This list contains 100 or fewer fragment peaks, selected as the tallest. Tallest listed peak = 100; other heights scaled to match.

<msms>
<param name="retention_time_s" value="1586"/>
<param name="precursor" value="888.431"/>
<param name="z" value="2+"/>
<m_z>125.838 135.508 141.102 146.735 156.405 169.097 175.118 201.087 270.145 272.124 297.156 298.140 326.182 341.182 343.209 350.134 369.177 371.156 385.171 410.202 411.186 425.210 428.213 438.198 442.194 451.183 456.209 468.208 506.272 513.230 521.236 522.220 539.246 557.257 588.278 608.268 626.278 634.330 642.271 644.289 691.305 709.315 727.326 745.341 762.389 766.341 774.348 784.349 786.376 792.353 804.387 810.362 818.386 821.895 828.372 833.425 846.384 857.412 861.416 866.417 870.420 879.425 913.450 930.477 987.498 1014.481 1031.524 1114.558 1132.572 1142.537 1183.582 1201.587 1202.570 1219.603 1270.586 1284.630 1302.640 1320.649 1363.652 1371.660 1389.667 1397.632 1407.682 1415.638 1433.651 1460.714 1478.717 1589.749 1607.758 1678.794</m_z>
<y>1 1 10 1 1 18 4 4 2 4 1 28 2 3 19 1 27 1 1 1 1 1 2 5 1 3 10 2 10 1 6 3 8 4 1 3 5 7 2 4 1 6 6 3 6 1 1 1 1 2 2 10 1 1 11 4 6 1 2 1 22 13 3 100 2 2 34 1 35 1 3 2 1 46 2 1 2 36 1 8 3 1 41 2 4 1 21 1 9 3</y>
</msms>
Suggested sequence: PAEASTSTTPAQQYPAR
Reliability: high
Other candidates: none found
Chemical formula: C75H118N22O28; Theoretical neutral mass: 1774.8486 Da; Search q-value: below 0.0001; Order taken from the database: P15-A16
Matched peaks:
141.102: a2
169.097: b2
175.118: y1
201.087: int AE
270.145: a3
272.124: int AEA
297.156: int PAQ
298.140: b3
326.182: y3-17
341.182: a4
343.209: y3
369.177: b4
428.213: a5
438.198: b5-18
456.209: b5
506.272: y4
539.246: b6-18
557.257: b6
588.278: int PAQQY
626.278: b7-18
634.330: y5
644.289: b7
727.326: b8-18
745.341: b8
762.389: y6
804.387: y15(2+)
818.386: a9
828.372: b9-18
833.425: y7
846.384: b9
879.425: p-18(2+)
913.450: y8-17
930.477: y8
1014.481: b11
1031.524: y9
1114.558: y10-18
1132.572: y10
1142.537: b12
1201.587: y11-18
1202.570: y11-17
1219.603: y11
1270.586: b13
1302.640: y12-18
1320.649: y12
1389.667: y13-18
1407.682: y13
1415.638: b14-18
1433.651: b14
1460.714: y14-18
1478.717: y14
1589.749: y15-18
1607.758: y15
1678.794: y16

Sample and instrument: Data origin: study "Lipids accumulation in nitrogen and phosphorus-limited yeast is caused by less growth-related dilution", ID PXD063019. Organisms in this study: Yarrowia lipolytica and Rhodotorula toruloides. Protein digestion was performed with trypsin. Fragmentation was done with HCD.